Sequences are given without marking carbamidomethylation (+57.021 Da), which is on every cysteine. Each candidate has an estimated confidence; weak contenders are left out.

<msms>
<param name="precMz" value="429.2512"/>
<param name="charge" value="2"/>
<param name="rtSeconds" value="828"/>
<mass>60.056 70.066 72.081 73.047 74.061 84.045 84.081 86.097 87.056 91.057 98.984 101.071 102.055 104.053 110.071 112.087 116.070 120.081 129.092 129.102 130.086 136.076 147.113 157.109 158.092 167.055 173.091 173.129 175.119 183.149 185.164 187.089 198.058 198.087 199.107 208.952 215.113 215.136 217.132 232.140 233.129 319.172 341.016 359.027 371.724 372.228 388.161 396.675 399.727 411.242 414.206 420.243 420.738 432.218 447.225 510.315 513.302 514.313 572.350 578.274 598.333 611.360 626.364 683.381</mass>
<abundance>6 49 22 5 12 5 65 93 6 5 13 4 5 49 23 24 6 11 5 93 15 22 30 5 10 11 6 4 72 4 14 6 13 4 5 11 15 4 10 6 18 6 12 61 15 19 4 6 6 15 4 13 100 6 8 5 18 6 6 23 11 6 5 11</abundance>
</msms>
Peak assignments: 175.119 [y(1)], 232.140 [y(2)], 572.350 [y(5)], 414.206 [b(3)], 626.364 [b(5)], 683.381 [b(6)], 157.109 [y(1)-H2O], 158.092 [y(1)-NH3], 215.113 [y(2)-NH3], 420.243 [prec-H2O++], 420.738 [prec-NH3++], 72.081 [Imm-V], 84.045 [Imm-E-H2O], 86.097 [Imm-L/I], 101.071 [Imm-Q], 102.055 [Imm-E], 112.087 [Imm-R-NH3]
Putative peptide: REQVLGR
Confidence: fairly high, 90%
Molecular formula: C35H64N14O11; Error: -0.1 ppm; Cleavages seen: 4 of 6; Neutral mass: 856.488 Da; Stretches of unproven order: R1-E2, V4-L5

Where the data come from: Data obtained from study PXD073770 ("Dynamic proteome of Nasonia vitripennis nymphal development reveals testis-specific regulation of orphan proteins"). Sample origin: Nasonia vitripennis. Enzyme used for proteolysis: trypsin. Note that the instrument was Q Exactive HF.